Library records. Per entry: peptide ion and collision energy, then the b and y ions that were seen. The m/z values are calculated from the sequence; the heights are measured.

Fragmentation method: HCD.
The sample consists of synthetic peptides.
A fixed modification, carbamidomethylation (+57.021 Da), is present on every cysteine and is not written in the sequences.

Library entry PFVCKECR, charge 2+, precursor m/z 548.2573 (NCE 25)
175.119/14 (y1)
245.128/59 (b2)
335.150/36 (y2)
344.197/25 (b3)
426.197/43 (y6 2+)
499.731/74 (y7 2+)
504.228/15 (b4)
592.287/11 (y4)
752.318/60 (y5)
761.365/20 (b6)
851.386/100 (y6)

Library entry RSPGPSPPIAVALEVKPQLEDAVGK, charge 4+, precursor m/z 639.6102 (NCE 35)
147.113/47 (y1)
204.134/37 (y2)
291.653/7 (b6 2+)
303.203/11 (y3)
340.180/30 (b7 2+)
374.240/12 (y4)
388.706/32 (b8 2+)
398.215/26 (b4)
445.248/9 (b9 2+)
478.756/17 (y9 2+)
480.767/35 (b10 2+)
489.267/11 (y5)
530.301/14 (b11 2+)
542.803/9 (y10 2+)
565.819/13 (b12 2+)
582.299/100 (b6)
592.338/17 (y11 2+)
656.859/18 (y12 2+)
658.714/19 (y19 3+)
713.401/32 (y13 2+)
731.393/8 (y7)
739.083/14 (y22 3+)
748.920/20 (y14 2+)
798.454/14 (y15 2+)
833.972/18 (y16 2+)
859.452/8 (y8)
889.489/14 (b9)
890.514/15 (y17 2+)
939.041/8 (y18 2+)
956.505/53 (y9)
960.526/23 (b10)
1084.600/13 (y10)

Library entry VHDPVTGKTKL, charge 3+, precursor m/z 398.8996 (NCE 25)
132.102/19 (y1)
237.135/71 (b2)
260.197/8 (y2)
273.684/12 (y5 2+)
324.208/30 (y6 2+)
325.169/8 (b6 2+)
352.162/54 (b3)
361.245/14 (y3)
422.269/58 (y8 2+)
449.214/41 (b4)
468.251/2 (b9 2+)
479.782/77 (y9 2+)
489.340/7 (y4)
532.298/16 (b10 2+)
546.361/54 (y5)
548.311/62 (y10 2+)
647.409/100 (y6)
649.330/3 (b6)
746.477/8 (y7)
843.530/12 (y8)

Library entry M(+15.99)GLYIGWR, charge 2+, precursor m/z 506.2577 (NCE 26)
175.119/6 (y1)
205.064/26 (b2)
318.148/58 (b3)
347.687/2 (y5 2+)
361.198/4 (y2)
404.229/2 (y6 2+)
418.220/51 (y3)
481.212/15 (b4)
531.304/44 (y4)
594.296/6 (b5)
651.317/1 (b6)
694.367/100 (y5)
807.451/18 (y6)
837.396/1 (b7)
864.473/17 (y7)

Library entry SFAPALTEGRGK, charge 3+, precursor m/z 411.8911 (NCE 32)
147.113/1 (y1)
204.134/2 (y2)
209.132/2 (y4 2+)
235.108/72 (b2)
273.653/1 (y5 2+)
306.145/8 (b3)
324.177/9 (y6 2+)
360.235/1 (y3)
380.719/11 (y7 2+)
403.198/2 (b4)
416.238/14 (y8 2+)
417.257/33 (y4)
464.764/84 (y9 2+)
474.235/2 (b5)
500.283/24 (y10 2+)
546.299/37 (y5)
587.319/1 (b6)
647.347/100 (y6)
760.431/73 (y7)
831.468/71 (y8)
928.521/7 (y9)

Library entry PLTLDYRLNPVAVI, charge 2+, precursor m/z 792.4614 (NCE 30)
132.102/10 (y1)
211.144/39 (b2)
231.170/20 (y2)
312.192/30 (b3)
498.329/11 (y5)
540.303/15 (b5)
543.801/98 (b9 2+)
592.327/76 (b10 2+)
641.861/72 (b11 2+)
677.380/100 (b12 2+)
972.551/9 (b8)
1044.620/17 (y9)
1086.594/73 (b9)
1159.647/22 (y10)
1282.715/19 (b11)
1353.753/44 (b12)
1373.779/38 (y12)

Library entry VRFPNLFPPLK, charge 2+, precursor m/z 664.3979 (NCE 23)
147.113/11 (y1)
256.177/4 (b2)
357.250/4 (y3)
403.245/5 (b3)
437.750/5 (b7 2+)
454.302/89 (y4)
486.277/12 (b8 2+)
534.803/4 (b9 2+)
591.345/4 (b10 2+)
601.371/10 (y5)
727.425/9 (b6)
874.493/100 (b7)
971.546/4 (b8)
1072.619/13 (y9)
1181.683/14 (b10)

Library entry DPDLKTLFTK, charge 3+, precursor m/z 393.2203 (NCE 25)
147.113/100 (y1)
198.118/9 (y3 2+)
213.087/32 (b2)
248.160/44 (y2)
328.114/34 (b3)
395.229/100 (y3)
425.773/22 (y7 2+)
483.287/72 (y8 2+)
508.313/29 (y4)
531.813/44 (y9 2+)
609.361/50 (y5)
737.456/24 (y6)